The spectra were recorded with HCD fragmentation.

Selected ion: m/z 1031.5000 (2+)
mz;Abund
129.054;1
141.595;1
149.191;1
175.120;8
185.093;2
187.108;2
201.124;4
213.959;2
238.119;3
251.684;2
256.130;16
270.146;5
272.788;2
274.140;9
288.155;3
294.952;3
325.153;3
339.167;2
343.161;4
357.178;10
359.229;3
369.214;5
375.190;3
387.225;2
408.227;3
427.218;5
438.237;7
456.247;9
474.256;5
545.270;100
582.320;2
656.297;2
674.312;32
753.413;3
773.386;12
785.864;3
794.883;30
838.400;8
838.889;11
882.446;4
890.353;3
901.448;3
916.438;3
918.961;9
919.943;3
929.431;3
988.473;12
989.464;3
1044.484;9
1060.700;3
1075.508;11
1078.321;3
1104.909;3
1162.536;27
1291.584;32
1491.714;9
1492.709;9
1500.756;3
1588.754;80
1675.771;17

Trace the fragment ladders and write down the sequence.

Precursor m/z = 1031.5000, charge = 2+, neutral mass = 2060.985 Da.

y-ion series, C-terminus onward, starting at 19.018 (water plus a proton):
y1 175.120: +156.102 = R
y ion 545.270: +370.150 = unidentified residues
y ion 674.312: +129.042 = E
y ion 773.386: +99.074 = V
y ion 901.448: +128.062 = Q
y ion 988.473: +87.025 = S
y ion 1075.508: +87.035 = S
y ion 1162.536: +87.028 = S
y ion 1291.584: +129.048 = E
y ion 1491.714: +200.130 = a gap that fits L/I + S, or T + V (order open)
y ion 1588.754: +97.040 = P
y ion 1675.771: +87.017 = S
From the last y ion to the whole peptide (MH+): 386.22 = unidentified residues

Start at 1.007 (a proton) and follow the b series from the N-terminus:
b2 187.108: +186.101 = a gap that fits S + V (order open)
b3 274.140: +87.032 = S
b4 387.225: +113.085 = L/I
b5 474.256: +87.031 = S

Sequence with mass gaps: [186.101]SLSP[200.130]ESSSQVE[370.150]R. Read L as L or I.

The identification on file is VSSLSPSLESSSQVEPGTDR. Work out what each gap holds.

186.101 Da is VS, whose residues add up to 186.100.
200.130 Da is SL, whose residues add up to 200.116.
370.150 Da is PGTD, whose residues add up to 370.149.
Peptide mass: 2060.986 Da (calculated).

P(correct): 99%
Fragment matches:
y1: 175.120
y5: 545.270
y6: 674.312
y7: 773.386
y8: 901.448
y9: 988.473
y10: 1075.508
y11: 1162.536
y12: 1291.584
y14: 1491.714
y15: 1588.754
y15^2: 794.883
y16: 1675.771
y16^2: 838.400
b2: 187.108
b3: 274.140
b4: 387.225
b5: 474.256
y6-H2O: 656.297
y15-H2O^2: 785.864
b3-H2O: 256.130
b4-H2O: 369.214
b5-H2O: 456.247
b8-H2O: 753.413
a4: 359.229
internal SP: 185.093
internal SL: 201.124
internal SSL-H2O: 270.146
internal SSL: 288.155
internal QVE-H2O: 339.167
internal QVE: 357.178
internal SSLS: 375.190
internal PSLE: 427.218
y14 iso1: 1492.709